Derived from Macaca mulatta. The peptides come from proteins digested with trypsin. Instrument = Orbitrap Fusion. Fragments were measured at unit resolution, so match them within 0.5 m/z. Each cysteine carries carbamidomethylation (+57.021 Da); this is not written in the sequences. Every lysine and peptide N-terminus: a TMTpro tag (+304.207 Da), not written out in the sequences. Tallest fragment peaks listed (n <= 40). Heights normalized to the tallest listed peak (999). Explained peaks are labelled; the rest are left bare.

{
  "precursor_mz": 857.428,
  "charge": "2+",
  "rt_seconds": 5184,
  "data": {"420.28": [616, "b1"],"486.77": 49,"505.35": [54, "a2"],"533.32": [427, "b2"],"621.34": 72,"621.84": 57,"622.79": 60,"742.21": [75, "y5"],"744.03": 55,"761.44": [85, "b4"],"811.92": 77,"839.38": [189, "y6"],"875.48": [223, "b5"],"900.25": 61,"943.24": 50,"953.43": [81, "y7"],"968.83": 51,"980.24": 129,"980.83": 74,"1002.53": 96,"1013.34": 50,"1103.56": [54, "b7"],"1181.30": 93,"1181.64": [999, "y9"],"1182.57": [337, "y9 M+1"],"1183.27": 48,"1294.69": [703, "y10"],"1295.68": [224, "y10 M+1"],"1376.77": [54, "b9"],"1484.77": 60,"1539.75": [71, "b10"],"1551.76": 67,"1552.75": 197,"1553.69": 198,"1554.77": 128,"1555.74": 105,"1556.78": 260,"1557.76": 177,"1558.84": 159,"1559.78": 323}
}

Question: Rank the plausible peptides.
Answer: DIPMNPMCIYR (99%)

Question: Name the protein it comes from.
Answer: Antithrombin-III (SERPINC1, A0N066), residues 46 to 56 (not unique: other genes encoding it, 1).

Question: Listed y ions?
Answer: y5, y6, y7, y9 and y10.

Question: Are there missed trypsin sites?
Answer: Zero.